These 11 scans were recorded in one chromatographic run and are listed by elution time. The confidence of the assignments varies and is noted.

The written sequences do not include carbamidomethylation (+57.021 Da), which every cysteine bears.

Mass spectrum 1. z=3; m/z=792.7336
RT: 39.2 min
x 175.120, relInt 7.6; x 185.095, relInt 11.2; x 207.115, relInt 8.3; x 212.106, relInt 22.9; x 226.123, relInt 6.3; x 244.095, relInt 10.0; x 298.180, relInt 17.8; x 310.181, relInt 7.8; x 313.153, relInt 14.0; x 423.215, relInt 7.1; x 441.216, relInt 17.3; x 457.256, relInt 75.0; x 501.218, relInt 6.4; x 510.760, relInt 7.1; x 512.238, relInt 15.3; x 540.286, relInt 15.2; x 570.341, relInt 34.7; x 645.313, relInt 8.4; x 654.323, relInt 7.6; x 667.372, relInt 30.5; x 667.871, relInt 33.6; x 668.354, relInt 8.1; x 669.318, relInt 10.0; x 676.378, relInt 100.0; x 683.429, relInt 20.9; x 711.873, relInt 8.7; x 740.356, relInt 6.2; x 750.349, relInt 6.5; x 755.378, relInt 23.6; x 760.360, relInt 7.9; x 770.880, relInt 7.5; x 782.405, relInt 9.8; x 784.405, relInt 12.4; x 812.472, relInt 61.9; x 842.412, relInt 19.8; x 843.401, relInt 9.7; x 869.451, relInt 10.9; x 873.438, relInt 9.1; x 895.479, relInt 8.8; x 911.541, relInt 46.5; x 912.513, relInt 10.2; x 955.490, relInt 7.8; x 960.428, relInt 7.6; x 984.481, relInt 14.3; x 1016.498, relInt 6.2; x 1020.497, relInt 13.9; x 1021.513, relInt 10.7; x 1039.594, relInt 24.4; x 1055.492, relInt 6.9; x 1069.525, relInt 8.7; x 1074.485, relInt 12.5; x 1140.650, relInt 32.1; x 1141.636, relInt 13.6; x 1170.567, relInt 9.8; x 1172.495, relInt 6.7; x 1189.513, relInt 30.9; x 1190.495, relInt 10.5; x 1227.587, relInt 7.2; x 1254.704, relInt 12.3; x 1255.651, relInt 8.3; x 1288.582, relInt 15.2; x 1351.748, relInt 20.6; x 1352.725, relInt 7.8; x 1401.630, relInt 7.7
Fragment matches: 755.38 y8, 842.41 y9 +S, 955.49 y10 +L, 1069.53 y11 +N, 1170.57 y12 +T, 760.36 b8, 873.44 b9 +I, 1020.50 b10 +F, 510.76 b10 2+, 654.32 b12 2+ +WT, 843.40 y16-H2O 2+, 645.31 b12-H2O 2+
Peptide: GGGHINHSIFWTNLSPNGGGEPK
Confidence: strong
Close rivals: none
Observed mass: 2375.179 Da

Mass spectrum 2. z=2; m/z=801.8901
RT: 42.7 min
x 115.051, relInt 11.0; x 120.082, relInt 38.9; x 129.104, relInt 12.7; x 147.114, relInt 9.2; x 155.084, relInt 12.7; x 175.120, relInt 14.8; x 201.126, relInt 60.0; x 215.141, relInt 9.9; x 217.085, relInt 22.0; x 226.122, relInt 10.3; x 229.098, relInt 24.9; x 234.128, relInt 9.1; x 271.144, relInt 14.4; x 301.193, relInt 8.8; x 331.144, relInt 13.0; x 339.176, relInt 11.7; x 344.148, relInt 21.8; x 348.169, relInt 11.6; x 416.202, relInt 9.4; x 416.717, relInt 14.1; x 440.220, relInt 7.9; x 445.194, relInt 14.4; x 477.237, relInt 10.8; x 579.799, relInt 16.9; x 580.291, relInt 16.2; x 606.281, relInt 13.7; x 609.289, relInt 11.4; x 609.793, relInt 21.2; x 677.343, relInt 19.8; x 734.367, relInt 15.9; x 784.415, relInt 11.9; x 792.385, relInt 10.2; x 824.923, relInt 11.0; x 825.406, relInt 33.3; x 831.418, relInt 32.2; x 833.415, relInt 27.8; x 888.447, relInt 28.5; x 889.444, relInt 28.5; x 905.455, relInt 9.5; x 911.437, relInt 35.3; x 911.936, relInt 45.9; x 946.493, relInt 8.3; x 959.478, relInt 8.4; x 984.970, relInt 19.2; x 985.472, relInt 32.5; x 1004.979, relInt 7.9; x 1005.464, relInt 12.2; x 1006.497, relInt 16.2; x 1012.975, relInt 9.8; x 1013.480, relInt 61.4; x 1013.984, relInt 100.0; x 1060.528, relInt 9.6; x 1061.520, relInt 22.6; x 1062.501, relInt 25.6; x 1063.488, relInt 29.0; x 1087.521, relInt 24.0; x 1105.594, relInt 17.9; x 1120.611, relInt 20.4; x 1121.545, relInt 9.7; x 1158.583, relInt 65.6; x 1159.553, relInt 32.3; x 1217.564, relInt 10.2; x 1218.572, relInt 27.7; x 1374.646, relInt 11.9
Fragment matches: 147.11 y1 +K, 477.24 y5, 606.28 y6 +E, 833.42 y8 +NI, 946.49 y9 +I, 1061.52 y10 +D, 1158.58 y11 +P, 579.80 y11 2+, 1374.65 y13 +DT, 344.15 b3 +DID, 445.19 b4 +T, 129.10 y1-H2O, 201.13 a2
Peptide: DIDTPDINIEGSEGK
Confidence: very strong
Close rivals: none
Observed mass: 1601.766 Da

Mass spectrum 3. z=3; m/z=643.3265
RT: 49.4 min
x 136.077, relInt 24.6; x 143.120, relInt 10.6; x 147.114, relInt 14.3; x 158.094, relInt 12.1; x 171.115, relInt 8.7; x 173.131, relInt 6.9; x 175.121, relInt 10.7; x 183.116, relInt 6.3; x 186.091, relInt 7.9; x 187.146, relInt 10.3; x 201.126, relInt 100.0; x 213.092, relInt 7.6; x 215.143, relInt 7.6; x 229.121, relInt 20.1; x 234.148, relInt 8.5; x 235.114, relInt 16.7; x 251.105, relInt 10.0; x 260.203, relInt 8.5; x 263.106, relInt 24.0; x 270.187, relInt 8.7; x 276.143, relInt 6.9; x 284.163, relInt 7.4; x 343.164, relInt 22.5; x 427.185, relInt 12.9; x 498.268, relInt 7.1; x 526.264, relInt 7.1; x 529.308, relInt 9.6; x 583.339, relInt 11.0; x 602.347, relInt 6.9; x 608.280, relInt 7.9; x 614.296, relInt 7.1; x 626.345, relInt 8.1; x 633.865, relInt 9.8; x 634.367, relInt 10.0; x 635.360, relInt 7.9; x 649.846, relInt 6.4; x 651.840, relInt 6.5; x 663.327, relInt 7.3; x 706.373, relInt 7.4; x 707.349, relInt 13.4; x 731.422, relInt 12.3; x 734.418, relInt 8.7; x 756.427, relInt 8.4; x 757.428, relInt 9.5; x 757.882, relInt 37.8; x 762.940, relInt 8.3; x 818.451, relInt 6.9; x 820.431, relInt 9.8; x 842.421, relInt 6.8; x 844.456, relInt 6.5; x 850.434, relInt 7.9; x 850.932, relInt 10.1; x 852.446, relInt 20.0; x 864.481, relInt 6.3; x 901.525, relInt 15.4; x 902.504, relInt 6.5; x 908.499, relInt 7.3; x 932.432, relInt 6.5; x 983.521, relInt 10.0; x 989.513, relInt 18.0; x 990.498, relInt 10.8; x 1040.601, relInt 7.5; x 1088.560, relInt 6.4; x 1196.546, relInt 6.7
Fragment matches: 147.11 y1 +K, 260.20 y2 +L, 583.34 y4 +WH, 852.45 y7 +GPD, 989.51 y8 +H, 651.84 y11 2+ +VDV, 757.88 y13 2+ +PD, 229.12 b2 +DI, 343.16 b3 +N, 707.35 b7-H2O, 201.13 a2, 427.19 internal PDVD
Peptide: DINAPDVDVHGPDWHLK
Confidence: very strong
Close rivals: none
Observed mass: 1926.958 Da

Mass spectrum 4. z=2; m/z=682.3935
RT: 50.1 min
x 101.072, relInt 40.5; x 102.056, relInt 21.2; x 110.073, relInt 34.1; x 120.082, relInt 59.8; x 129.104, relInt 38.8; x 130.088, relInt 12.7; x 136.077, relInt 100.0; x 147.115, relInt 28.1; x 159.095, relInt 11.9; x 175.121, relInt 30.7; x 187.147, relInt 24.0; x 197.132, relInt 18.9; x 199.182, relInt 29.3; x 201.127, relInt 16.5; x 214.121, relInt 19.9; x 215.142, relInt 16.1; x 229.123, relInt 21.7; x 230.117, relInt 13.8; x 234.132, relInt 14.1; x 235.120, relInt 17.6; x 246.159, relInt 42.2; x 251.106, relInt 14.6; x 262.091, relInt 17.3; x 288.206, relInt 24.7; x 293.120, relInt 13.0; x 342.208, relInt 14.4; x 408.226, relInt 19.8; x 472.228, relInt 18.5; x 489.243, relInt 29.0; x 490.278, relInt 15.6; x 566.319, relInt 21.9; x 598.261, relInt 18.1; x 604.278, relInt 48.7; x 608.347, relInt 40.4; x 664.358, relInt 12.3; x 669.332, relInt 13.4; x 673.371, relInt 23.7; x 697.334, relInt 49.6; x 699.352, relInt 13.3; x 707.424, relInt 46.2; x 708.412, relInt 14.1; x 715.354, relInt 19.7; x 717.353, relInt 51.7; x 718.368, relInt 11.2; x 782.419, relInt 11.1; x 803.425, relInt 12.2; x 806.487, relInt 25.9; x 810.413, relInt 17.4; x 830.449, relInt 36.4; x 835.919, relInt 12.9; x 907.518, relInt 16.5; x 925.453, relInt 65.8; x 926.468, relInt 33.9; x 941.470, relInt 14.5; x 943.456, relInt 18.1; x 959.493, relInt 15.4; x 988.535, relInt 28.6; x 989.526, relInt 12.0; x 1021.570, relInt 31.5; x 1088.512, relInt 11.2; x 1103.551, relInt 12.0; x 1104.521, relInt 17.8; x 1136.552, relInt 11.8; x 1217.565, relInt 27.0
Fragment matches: 147.12 y1 +K, 408.23 y3 +NF, 608.35 y5 +SI, 707.42 y6 +V, 806.49 y7 +V, 907.52 y8 +T, 1021.57 y9 +N, 215.14 b2 +LT, 129.10 y1-H2O, 130.09 y1-NH3, 566.32 y10-H2O 2+, 197.13 b2-H2O, 187.15 a2, 673.37 precursor-H2O 2+, 101.07 Imm-Q, 120.08 Imm-F
Peptide: LTQNTVVSINFK
Confidence: very strong
Close rivals: none
Observed mass: 1362.772 Da

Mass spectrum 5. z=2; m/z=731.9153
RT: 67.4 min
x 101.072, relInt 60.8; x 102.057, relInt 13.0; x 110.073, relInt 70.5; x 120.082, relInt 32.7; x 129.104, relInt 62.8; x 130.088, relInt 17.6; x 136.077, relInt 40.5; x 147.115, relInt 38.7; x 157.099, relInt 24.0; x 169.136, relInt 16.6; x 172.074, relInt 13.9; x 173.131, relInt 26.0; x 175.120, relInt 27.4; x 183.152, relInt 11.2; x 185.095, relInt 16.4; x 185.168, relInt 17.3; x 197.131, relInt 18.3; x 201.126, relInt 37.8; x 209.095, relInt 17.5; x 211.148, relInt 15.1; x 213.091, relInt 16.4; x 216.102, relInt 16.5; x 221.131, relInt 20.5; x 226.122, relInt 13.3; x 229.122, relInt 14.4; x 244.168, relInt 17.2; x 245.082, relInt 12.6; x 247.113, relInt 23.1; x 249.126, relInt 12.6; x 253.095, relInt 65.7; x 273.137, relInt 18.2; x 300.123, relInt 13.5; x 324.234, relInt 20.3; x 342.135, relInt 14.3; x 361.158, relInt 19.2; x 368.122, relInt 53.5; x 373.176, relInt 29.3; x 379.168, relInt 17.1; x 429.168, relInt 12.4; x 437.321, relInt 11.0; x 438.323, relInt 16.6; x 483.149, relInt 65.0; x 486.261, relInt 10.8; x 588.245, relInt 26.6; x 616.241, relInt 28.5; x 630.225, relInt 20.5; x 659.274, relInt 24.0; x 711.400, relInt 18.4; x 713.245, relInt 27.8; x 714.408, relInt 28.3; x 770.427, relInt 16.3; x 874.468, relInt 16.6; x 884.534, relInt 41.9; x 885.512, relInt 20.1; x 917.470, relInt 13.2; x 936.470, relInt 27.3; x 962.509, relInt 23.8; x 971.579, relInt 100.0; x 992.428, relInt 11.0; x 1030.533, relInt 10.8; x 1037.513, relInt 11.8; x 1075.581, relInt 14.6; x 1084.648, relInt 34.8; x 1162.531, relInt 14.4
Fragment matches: 175.12 y1 +R, 884.53 y8, 971.58 y9 +S, 1084.65 y10 +I, 379.17 b3 +YSQ, 361.16 b3-H2O, 1030.53 b10-NH3, 101.07 Imm-Q, 136.08 Imm-Y
Peptide: YSQISGLNALQLR
Confidence: weak
Close rivals: none
Observed mass: 1461.816 Da

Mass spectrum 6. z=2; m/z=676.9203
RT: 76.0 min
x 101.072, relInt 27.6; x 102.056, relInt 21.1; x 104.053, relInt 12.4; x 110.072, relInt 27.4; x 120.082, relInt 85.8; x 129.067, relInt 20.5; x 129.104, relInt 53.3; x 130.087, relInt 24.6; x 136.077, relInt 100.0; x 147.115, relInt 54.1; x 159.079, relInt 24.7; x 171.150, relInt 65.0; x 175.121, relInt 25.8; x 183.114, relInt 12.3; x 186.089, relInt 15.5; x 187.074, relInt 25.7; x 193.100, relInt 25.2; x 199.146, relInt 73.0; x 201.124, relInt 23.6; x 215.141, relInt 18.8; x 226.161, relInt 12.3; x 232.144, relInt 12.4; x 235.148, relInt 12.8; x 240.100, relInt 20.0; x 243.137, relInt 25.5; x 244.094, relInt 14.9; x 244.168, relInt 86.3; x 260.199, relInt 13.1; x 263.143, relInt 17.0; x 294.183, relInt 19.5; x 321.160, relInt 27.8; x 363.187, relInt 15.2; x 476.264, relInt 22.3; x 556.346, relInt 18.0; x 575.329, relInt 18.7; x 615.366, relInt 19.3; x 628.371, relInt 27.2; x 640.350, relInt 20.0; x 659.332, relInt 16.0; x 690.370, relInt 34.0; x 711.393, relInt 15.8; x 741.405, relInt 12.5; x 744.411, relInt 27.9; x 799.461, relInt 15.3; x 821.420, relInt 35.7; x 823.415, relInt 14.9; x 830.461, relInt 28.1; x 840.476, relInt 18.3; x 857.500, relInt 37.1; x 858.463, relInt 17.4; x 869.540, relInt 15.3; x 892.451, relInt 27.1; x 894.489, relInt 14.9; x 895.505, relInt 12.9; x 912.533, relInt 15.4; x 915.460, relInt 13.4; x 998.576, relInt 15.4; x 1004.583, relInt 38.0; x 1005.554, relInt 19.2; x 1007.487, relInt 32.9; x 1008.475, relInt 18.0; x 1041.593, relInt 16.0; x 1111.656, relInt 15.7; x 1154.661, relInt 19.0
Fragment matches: 147.12 y1 +K, 244.17 y2 +P, 628.37 y6, 799.46 y7 +K[Carbamyl], 912.53 y8 +L, 1041.59 y9 +E, 1154.66 y10 +L, 199.15 b2 +VV, 129.10 y1-H2O, 130.09 y1-NH3, 894.49 b8-NH3, 171.15 a2, 102.06 Imm-E
Peptide: VVLELK[Carbamyl]ADVVPK
Confidence: strong
Close rivals: none
Observed mass: 1351.826 Da

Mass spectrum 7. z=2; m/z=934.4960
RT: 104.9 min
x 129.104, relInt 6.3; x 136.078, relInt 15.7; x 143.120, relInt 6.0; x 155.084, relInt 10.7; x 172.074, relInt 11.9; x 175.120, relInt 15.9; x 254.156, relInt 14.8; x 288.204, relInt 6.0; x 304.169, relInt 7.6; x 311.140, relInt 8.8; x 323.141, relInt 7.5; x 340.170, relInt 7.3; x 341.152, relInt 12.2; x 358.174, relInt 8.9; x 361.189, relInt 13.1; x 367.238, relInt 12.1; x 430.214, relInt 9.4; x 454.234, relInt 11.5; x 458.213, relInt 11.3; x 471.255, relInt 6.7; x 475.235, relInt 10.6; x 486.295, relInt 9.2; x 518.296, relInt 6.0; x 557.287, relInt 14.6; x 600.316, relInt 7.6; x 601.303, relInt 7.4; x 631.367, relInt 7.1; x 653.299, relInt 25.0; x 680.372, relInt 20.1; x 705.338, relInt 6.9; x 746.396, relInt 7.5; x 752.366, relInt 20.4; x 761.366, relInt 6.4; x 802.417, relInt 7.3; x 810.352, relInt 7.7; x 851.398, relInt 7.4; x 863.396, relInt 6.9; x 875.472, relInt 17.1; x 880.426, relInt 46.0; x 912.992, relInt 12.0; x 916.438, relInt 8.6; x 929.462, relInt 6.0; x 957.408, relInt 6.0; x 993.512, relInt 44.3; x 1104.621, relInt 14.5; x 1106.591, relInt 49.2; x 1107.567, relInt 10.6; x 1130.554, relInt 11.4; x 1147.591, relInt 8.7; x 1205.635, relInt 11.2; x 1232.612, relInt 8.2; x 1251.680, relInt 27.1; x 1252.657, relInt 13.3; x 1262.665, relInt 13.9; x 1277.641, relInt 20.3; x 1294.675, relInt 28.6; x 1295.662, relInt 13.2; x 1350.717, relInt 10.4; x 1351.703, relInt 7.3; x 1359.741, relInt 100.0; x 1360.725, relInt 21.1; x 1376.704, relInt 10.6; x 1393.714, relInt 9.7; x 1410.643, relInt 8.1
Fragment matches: 175.12 y1 +R, 288.20 y2 +I, 518.30 y4 +TE, 631.37 y5 +L, 746.40 y6 +D, 1147.59 y9 +TK[Carbamyl]E, 1294.68 y10 +F, 1393.71 y11 +V, 172.07 b2 +GN, 475.24 b5 +VGF, 993.51 b9, 1130.55 y9-NH3, 1277.64 y10-NH3, 1376.70 y11-NH3, 311.14 b4-NH3, 304.17 internal VGF
Peptide: GNVGFVFTK[Carbamyl]EDLTEIR
Confidence: moderate
Close rivals: none
Observed mass: 1866.977 Da

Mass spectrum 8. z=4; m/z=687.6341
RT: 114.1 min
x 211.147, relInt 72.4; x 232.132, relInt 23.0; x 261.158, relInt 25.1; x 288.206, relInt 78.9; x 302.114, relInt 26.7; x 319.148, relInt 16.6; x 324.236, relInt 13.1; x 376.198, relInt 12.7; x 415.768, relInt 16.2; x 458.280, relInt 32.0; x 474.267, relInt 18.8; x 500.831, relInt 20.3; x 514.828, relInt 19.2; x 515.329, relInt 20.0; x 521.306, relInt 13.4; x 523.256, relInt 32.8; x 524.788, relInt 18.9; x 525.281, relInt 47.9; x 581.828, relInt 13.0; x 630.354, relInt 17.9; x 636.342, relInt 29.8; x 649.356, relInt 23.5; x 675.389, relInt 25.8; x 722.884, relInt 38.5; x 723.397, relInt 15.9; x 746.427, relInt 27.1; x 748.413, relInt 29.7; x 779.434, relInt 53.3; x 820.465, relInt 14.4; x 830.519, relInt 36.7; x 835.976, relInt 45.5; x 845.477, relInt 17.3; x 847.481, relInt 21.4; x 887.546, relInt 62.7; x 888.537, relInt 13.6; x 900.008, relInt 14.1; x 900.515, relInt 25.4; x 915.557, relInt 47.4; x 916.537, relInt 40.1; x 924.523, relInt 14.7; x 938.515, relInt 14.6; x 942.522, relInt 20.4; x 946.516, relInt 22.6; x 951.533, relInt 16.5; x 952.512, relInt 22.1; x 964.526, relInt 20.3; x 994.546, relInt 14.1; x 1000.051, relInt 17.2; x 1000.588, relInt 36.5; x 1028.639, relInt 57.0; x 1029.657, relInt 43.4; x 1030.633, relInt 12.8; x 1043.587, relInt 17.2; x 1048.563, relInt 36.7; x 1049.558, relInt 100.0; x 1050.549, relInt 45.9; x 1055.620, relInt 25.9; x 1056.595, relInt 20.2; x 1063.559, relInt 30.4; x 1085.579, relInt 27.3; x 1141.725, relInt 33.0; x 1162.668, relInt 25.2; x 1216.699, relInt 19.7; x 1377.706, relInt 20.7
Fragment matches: 261.16 y2 +NK, 523.26 y4 +FD, 636.34 y5 +I, 820.47 y7 +AL, 722.88 b12 2+, 779.43 b13 2+ +L, 835.98 b14 2+ +I, 900.01 b15 2+ +Q, 964.53 b16 2+ +E, 1000.05 b17 2+ +A, 1056.60 b18 2+ +L, 900.52 b15 2+ iso1
Peptide: KPNLDLLEQQHQLIQEALIFDNK
Confidence: strong
Close rivals: none
Observed mass: 2746.507 Da

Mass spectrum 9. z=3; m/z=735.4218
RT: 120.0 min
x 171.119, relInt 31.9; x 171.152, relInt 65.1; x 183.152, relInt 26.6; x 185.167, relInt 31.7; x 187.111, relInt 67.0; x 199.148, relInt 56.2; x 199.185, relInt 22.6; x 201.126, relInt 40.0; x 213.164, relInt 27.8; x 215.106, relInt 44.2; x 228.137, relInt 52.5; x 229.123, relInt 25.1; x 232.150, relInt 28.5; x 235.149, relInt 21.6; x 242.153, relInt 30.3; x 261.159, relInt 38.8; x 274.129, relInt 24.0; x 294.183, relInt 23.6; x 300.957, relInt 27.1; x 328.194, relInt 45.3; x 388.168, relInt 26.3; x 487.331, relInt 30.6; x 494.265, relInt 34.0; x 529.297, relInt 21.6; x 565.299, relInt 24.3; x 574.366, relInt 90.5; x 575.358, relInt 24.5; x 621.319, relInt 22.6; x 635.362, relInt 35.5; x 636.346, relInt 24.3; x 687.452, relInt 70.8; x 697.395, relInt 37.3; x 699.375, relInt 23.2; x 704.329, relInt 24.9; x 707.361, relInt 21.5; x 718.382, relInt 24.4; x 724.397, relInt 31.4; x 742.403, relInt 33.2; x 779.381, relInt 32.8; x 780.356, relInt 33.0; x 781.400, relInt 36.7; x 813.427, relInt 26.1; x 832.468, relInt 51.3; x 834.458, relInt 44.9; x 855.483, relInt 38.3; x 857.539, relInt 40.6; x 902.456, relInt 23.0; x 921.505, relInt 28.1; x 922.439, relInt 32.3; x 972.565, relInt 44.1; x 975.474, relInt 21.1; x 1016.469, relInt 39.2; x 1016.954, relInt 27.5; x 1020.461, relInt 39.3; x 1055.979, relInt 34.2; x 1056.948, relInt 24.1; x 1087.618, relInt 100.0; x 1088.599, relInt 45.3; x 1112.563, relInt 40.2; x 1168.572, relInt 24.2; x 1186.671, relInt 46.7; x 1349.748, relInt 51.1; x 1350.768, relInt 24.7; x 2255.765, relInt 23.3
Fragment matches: 487.33 y4, 574.37 y5 +S, 687.45 y6 +I, 857.54 y8 +GL, 972.57 y9 +D, 1087.62 y10 +D, 1186.67 y11 +V, 1349.75 y12 +Y, 199.15 b2 +VV, 328.19 b3 +E, 742.40 b7, 855.48 b8 +I, 724.40 b7-H2O, 171.15 a2
Peptide: VVEVGSK[Carbamyl]IYVDDGLISLQVK
Confidence: strong
Close rivals: none
Observed mass: 2203.244 Da

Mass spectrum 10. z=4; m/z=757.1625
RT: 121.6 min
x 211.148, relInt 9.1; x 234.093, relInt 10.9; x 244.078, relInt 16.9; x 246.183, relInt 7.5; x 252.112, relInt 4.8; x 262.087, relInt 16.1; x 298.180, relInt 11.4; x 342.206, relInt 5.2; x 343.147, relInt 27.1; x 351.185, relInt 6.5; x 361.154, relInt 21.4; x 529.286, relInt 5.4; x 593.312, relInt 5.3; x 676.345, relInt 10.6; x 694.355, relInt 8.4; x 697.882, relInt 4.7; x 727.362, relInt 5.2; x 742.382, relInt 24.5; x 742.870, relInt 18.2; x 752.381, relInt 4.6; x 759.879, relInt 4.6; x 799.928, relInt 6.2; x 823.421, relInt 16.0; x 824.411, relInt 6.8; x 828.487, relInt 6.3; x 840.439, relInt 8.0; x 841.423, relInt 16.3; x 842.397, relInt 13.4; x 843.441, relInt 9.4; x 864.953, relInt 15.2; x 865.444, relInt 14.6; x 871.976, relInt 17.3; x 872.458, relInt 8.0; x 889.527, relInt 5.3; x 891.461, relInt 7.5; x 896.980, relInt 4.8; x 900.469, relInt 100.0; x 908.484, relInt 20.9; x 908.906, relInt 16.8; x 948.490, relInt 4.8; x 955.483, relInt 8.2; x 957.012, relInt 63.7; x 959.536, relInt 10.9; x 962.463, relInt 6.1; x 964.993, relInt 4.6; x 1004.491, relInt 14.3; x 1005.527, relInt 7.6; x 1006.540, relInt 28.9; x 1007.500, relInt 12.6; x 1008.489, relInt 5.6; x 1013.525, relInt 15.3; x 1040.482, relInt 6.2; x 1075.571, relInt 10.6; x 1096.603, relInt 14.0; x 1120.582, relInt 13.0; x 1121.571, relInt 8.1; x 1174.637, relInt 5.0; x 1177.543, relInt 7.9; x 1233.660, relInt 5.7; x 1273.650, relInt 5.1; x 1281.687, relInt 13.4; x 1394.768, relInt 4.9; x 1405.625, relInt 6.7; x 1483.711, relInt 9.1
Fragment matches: 727.36 y8, 842.40 y9 +N[Deamidated], 955.48 y10 +I, 1483.71 y15, 742.38 y15 2+, 840.44 y17 2+ +PV, 896.98 y18 2+ +L, 1007.50 b10, 1120.58 b11 +L, 1233.66 b12 +I
Peptide: HIAQLAGNSDLILPVPAFNVIN[Deamidated]GGSHAGNK
Confidence: weak
Close rivals: none
Observed mass: 3024.621 Da

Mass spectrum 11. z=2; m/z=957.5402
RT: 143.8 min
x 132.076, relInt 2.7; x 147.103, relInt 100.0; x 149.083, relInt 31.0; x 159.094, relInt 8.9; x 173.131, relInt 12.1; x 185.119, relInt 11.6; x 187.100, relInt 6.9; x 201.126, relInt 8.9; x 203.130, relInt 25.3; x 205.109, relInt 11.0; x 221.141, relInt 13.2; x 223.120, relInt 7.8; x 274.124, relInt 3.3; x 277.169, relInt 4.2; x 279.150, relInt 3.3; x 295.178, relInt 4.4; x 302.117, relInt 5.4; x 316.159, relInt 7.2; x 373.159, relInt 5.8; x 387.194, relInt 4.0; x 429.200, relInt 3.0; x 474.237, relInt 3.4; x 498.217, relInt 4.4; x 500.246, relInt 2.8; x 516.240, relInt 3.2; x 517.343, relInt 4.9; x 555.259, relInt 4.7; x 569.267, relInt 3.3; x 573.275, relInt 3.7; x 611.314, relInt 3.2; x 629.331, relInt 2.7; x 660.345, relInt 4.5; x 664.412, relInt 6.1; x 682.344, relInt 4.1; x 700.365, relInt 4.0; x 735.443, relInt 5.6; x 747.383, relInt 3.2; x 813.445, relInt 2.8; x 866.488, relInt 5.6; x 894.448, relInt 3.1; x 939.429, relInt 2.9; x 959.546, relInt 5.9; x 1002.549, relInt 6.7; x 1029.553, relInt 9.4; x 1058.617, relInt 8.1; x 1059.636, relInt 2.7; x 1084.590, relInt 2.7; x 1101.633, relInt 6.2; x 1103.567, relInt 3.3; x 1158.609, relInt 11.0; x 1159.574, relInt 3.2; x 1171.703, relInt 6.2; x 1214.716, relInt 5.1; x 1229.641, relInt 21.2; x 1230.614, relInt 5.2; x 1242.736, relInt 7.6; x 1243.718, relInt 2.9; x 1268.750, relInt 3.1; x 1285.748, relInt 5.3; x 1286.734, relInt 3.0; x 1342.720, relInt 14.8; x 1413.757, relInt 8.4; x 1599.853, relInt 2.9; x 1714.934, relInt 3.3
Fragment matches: 1002.55 y8, 1101.63 y9 +V, 1214.72 y10 +L, 1285.75 y11 +A, 201.13 b2 +SL, 387.19 b4 +AD, 516.24 b5 +E, 629.33 b6 +L, 700.37 b7 +A, 813.45 b8 +L, 1084.59 y9-NH3, 1268.75 y11-NH3, 498.22 b5-H2O, 611.31 b6-H2O, 682.34 b7-H2O, 173.13 a2
Peptide: SLADELALVDVLEDK[Carbamyl]LK
Confidence: very weak
Close rivals: SLADELALVDVLEDKLK[Carbamyl] (very weak)
Observed mass: 1913.066 Da

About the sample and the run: The origin of the sample is Homo sapiens. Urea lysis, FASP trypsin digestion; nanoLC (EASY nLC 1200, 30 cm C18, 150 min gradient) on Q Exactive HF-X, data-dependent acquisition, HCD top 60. Recorded for this sample: strain: HK-2; material: cells. The peptides come from proteins digested with trypsin. Fragmentation used: HCD.